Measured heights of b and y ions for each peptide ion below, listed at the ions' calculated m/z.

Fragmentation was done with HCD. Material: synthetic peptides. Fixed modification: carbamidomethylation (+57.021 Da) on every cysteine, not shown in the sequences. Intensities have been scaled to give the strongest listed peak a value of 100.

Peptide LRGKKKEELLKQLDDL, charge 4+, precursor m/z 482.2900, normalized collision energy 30
132.102[26] <y1>;247.129[11] <y2>;270.192[1] <b2>;292.206[2] <b5^2>;323.866[1] <b8^3>;
356.253[7] <b6^2>;361.561[5] <b9^3>;362.156[1] <y3>;399.256[5] <b10^3>;420.774[7] <b7^2>;
441.954[2] <b11^3>;455.309[2] <b4>;484.640[10] <b12^3>;485.296[10] <b8^2>;522.335[12] <b13^3>;
541.838[21] <b9^2>;560.677[32] <b14^3>;583.404[4] <b5>;598.380[26] <b10^2>;599.019[100] <b15^3>;
605.023[1] <y15^3>;662.427[11] <b11^2>;726.456[6] <b12^2>;731.393[3] <y6>;782.998[3] <b13^2>;
840.512[1] <b14^2>

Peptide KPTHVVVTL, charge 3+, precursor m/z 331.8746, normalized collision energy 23
132.102[32] <y1>;232.634[2] <b4^2>;233.150[4] <y2>;282.169[16] <b5^2>;331.703[100] <b6^2>;
381.237[34] <b7^2>;431.761[16] <b8^2>;464.262[20] <b4>;563.330[26] <b5>;662.398[24] <b6>;
761.467[11] <b7>

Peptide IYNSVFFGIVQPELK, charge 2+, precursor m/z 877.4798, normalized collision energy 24
147.113[3] <y1>;260.197[5] <y2>;277.155[13] <b2>;389.239[1] <y3>;391.198[13] <b3>;
478.230[13] <b4>;486.292[55] <y4>;577.298[15] <b5>;614.351[16] <y5>;713.419[24] <y6>;
724.366[7] <b6>;739.406[3] <y13^2>;820.938[2] <y14^2>;826.503[9] <y7>;871.435[5] <b7>;
883.525[55] <y8>;928.456[4] <b8>;1030.593[46] <y9>;1041.540[7] <b9>;1140.609[5] <b10>;
1177.662[100] <y10>;1268.667[5] <b11>;1276.730[11] <y11>;1363.762[8] <y12>;1477.805[9] <y13>

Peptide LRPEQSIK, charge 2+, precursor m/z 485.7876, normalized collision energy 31
147.113[100] <y1>;260.197[19] <y2>;270.192[27] <b2>;312.677[11] <b5^2>;356.193[37] <b6^2>;
475.287[14] <y4>;496.288[19] <b4>;624.346[25] <b5>;701.383[41] <y6>;711.378[94] <b6>;
824.462[75] <b7>

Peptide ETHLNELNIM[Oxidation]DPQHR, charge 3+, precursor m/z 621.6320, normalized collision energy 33
156.593[1] <y2^2>;175.119[16] <y1>;231.098[1] <b2>;269.148[30] <y4^2>;298.145[1] <b5^2>;
312.178[10] <y2>;326.662[4] <y5^2>;362.667[2] <b6^2>;368.156[14] <b3>;400.179[8] <y6^2>;
419.209[1] <b7^2>;440.236[6] <y3>;456.721[10] <y7^2>;476.230[3] <b8^2>;481.241[7] <b4>;
513.743[3] <y8^2>;532.772[1] <b9^2>;537.289[100] <y4>;570.285[2] <y9^2>;595.283[8] <b5>;
634.806[1] <y10^2>;652.316[26] <y5>;691.828[4] <y11^2>;724.326[22] <b6>;748.370[5] <y12^2>;
799.352[27] <y6>;816.899[1] <y13^2>;837.410[12] <b7>;912.436[7] <y7>;951.453[20] <b8>;
1026.479[5] <y8>;1064.537[3] <b9>;1139.563[1] <y9>;1326.599[1] <b11>

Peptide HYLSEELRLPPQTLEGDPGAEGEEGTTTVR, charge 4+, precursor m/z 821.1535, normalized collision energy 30
175.119[14] <y1>;301.130[38] <b2>;375.235[8] <y3>;414.214[10] <b3>;476.283[13] <y4>;
514.762[8] <b8^2>;522.275[4] <b13^3>;571.304[17] <b9^2>;577.330[9] <y5>;619.830[4] <b10^2>;
634.352[52] <y6>;652.310[65] <y13^2>;711.692[3] <b19^3>;732.386[30] <b12^2>;735.371[3] <b20^3>;
759.331[4] <b6>;763.394[46] <y7>;782.910[35] <b13^2>;839.452[16] <b14^2>;892.437[20] <y8>;
903.973[19] <b15^2>;932.484[14] <b16^2>;949.458[67] <y9>;989.997[100] <b17^2>;1028.516[9] <b8>;
1067.034[18] <b19^2>;1078.501[27] <y10>;1102.553[13] <b20^2>;1141.600[22] <b9>;1149.538[4] <y11>;
1167.074[9] <b21^2>;1206.560[10] <y12>;1238.653[4] <b10>;1303.612[15] <y13>

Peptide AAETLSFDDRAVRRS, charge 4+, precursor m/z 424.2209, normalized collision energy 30
106.050[7] <y1>;143.081[49] <b2>;248.824[5] <y6^3>;262.151[3] <y2>;272.124[5] <b3>;
287.167[25] <y7^3>;294.682[2] <y5^2>;325.509[3] <y8^3>;372.733[33] <y6^2>;373.172[2] <b4>;
374.532[9] <y9^3>;403.543[49] <y10^3>;430.246[23] <y7^2>;441.237[51] <y11^3>;474.920[100] <y12^3>;
478.244[4] <b13^3>;487.760[6] <y8^2>;517.934[98] <y13^3>;530.278[4] <b14^3>;541.613[61] <y14^3>;
561.294[15] <y9^2>;604.810[42] <y10^2>;661.352[20] <y11^2>;711.876[18] <y12^2>

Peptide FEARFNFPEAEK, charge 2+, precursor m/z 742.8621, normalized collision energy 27
147.113[38] <y1>;276.155[29] <y2>;277.118[8] <b2>;347.193[42] <y3>;476.235[4] <y4>;
504.257[10] <b4>;505.248[4] <b8^2>;569.288[3] <y9^2>;569.769[16] <b9^2>;573.288[49] <y5>;
604.807[100] <y10^2>;669.328[3] <y11^2>;669.809[3] <b11^2>;720.356[9] <y6>;765.368[22] <b6>;
834.399[4] <y7>;912.436[68] <b7>;981.468[7] <y8>;1009.489[3] <b8>;1138.532[51] <b9>;
1208.606[3] <y10>;1209.569[36] <b10>;1338.611[36] <b11>

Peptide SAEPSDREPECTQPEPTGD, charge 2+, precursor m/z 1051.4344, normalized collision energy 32
134.045[1] <y1>;159.076[7] <b2>;191.066[1] <y2>;288.119[2] <b3>;292.114[10] <y3>;
385.172[1] <b4>;389.167[100] <y4>;472.204[1] <b5>;518.209[2] <y5>;615.262[36] <y6>;
629.754[1] <b11^2>;680.278[1] <b12^2>;743.321[5] <y7>;743.332[5] <b7>;744.307[2] <b13^2>;
792.833[1] <b14^2>;844.368[4] <y8>;857.355[1] <b15^2>;872.374[9] <b8>;907.879[3] <y16^2>;
969.427[1] <b9>;1004.399[1] <y9>;1098.470[6] <b10>;1230.494[2] <y11>;1258.500[2] <b11>;
1359.537[4] <y12>;1359.548[4] <b12>;1487.607[28] <b13>;1515.638[1] <y13>;1584.659[1] <b14>;
1630.665[1] <y14>;1713.702[15] <b15>;1814.750[1] <y16>